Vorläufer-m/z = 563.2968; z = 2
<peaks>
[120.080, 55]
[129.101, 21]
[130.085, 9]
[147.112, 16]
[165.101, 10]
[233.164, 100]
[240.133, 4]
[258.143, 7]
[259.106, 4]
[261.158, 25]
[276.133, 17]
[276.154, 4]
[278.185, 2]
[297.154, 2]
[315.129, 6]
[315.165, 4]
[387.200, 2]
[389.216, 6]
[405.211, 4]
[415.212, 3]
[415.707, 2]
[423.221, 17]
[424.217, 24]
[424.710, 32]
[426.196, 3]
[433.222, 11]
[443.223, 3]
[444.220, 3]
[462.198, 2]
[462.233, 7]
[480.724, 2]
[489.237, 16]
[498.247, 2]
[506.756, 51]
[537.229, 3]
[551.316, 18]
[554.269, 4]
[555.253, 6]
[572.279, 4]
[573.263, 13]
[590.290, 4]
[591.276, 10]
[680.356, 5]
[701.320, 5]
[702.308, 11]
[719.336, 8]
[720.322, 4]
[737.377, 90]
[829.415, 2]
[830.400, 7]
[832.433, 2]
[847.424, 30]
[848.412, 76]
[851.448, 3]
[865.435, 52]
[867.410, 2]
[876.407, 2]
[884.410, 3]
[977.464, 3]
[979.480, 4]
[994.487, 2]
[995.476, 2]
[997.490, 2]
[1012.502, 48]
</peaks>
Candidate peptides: {"IFQGEKFEK": "99%"}
Modifications: none
Elemental formula: C53H80N12O15
Calculated mass: 1124.5866 Da
Cleavages seen: 8 of 8
Species: Flavobacterium johnsoniae
Precursor neutral mass: 1124.579 Da
Ions assigned: 120.080 = immonium F | 129.101 = y1-H2O | 130.085 = y1-NH3 | 147.112 = y1 | 233.164 = a2 | 258.143 = y2-H2O | 261.158 = b2 | 276.133 = int. FQ | 276.154 = y2 | 297.154 = int. GEK-H2O | 315.129 = int. QGE | 315.165 = int. GEK | 389.216 = b3 | 405.211 = y3-H2O | 423.221 = y3 | 424.217 = y7-H2O++ | 424.710 = y7-NH3++ | 433.222 = y7++ | 443.223 = int. QGEK | 462.198 = int. FQGE | 462.233 = int. GEKF | 498.247 = y8-NH3++ | 506.756 = y8++ | 551.316 = y4 | 680.356 = y5 | 737.377 = y6 | 832.433 = b7-H2O | 847.424 = y7-H2O | 848.412 = y7-NH3 | 865.435 = y7 | 979.480 = b8 | 994.487 = y8-H2O | 995.476 = y8-NH3 | 1012.502 = y8

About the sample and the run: Derived from Flavobacterium johnsoniae UW101. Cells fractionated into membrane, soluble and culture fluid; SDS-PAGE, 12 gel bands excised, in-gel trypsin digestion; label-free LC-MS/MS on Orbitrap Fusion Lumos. Sample conditions: strain: UW101; material: soluble fraction; extract: SDS-PAGE gel bands, trypsin digest. The peptides come from proteins digested with trypsin. The data come from Orbitrap Fusion Lumos.